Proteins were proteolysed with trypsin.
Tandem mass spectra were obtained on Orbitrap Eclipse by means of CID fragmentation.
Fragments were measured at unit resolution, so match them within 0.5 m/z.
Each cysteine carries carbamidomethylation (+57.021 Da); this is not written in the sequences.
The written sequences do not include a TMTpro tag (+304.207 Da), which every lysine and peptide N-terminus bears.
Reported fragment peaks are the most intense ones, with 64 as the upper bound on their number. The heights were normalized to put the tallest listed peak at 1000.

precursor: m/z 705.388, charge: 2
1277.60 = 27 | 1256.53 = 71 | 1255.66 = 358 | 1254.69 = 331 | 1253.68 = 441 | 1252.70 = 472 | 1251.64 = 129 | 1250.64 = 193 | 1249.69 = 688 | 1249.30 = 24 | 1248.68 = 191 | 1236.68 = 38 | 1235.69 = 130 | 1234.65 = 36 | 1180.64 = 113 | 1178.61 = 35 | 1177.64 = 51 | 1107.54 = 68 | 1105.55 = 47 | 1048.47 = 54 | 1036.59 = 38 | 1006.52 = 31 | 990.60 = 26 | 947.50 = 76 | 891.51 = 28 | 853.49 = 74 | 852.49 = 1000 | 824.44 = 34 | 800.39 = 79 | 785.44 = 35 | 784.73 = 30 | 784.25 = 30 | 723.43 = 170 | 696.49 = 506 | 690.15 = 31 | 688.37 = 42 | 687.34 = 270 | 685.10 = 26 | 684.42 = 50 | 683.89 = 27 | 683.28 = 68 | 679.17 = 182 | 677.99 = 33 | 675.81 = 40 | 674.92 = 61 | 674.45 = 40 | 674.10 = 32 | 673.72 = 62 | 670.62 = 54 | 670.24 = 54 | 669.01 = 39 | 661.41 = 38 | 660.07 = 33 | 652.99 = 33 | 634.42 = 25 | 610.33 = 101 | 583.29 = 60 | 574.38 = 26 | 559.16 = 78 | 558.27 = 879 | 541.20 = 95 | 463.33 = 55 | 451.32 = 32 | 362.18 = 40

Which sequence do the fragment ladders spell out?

Since the precursor at m/z 705.388 has charge 2+, its neutral mass is 1408.761 Da.

y ladder, read from the C-terminal end, beginning with water plus a proton (19.018):
y? 558.27: +539.25 = an unread stretch
y? 687.34: +129.07 = E
y? 800.39: +113.05 = L/I
y? 947.50: +147.11 = F
y? 1048.47: +100.97 = T
MH+ minus the last y ion: 361.30 = G with the terminal +304.21

For the b series, read from the N-terminus and start from a proton (1.007):
b1 362.18: +361.17 = G with the terminal +304.21
b2 463.33: +101.15 = T
b3 610.33: +147.00 = F
b4 723.43: +113.10 = L/I
b5 852.49: +129.06 = E
b7 1036.59: +184.10 = a mass that would fit A + L/I, or P + S
b8 1107.54: +70.95 = A
b9 1235.69: +128.15 = Q
Beyond the last b ion, up to the whole peptide (MH+, less water): 156.07 = R

Combined: GTFLE(184.10 Da)AQR. These steps give only the mass of each gap. I and L are not distinguished.

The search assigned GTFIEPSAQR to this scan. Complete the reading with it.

Gap 184.10 -> PS (184.085)
Total: 1408.764 Da calculated, 1408.761 Da from the precursor.

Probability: 0.99
Explained peaks: b5 852.49; y5 558.27; p-H2O++ 696.49; y6 687.34; b4 723.43; b9 1235.69; b3 610.33; y5-NH3 541.20; y7 800.39; y5 isotope 559.16; y8 947.50; b5 isotope 853.49; b8 1107.54; b2 463.33; y6-NH3 670.24; y9 1048.47; y6 isotope 688.37; b1 362.18; b7 1036.59; b9 isotope 1236.68; a5 824.44